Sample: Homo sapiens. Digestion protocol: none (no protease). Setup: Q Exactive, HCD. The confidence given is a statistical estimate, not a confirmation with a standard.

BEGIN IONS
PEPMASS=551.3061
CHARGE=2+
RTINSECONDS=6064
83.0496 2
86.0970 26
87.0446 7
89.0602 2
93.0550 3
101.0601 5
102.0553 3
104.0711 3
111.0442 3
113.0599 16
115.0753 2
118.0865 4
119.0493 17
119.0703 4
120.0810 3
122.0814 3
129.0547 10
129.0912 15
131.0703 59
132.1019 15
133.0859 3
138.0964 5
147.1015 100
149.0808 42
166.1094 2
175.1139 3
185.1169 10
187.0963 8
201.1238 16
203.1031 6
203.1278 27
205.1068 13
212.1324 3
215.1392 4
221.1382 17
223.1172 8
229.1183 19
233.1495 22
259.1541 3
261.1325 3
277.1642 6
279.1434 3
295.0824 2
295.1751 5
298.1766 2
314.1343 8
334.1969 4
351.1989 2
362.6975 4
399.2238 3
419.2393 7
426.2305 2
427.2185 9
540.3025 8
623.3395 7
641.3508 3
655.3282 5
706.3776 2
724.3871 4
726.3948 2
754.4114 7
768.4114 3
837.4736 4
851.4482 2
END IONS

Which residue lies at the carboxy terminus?
It is leucine or isoleucine (L/I).

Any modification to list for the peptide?
No, nothing to report.

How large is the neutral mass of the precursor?
1100.598 Da. Working: subtract the proton mass 1.00728 from the m/z, then multiply by 2.

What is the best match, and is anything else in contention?
VEPTDLLTTL
Probability correct: 98%

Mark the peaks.
m/z 86.0970: immonium L/I
m/z 102.0553: immonium E
m/z 132.1019: y1
m/z 201.1238: a2
m/z 215.1392: y2-18
m/z 229.1183: b2
m/z 233.1495: y2
m/z 298.1766: a3
m/z 314.1343: int(PTD)
m/z 334.1969: y3
m/z 399.2238: a4
m/z 427.2185: b4
m/z 540.3025: int(PTDLL)
m/z 641.3508: int(PTDLLT)
m/z 655.3282: b6
m/z 768.4114: b7
m/z 851.4482: b8-18

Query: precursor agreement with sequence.
theoretical_mz=551.3055; error=+1.0 ppm.

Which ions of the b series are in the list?
b2, b4, b6 and b7.

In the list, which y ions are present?
y1, y2 and y3.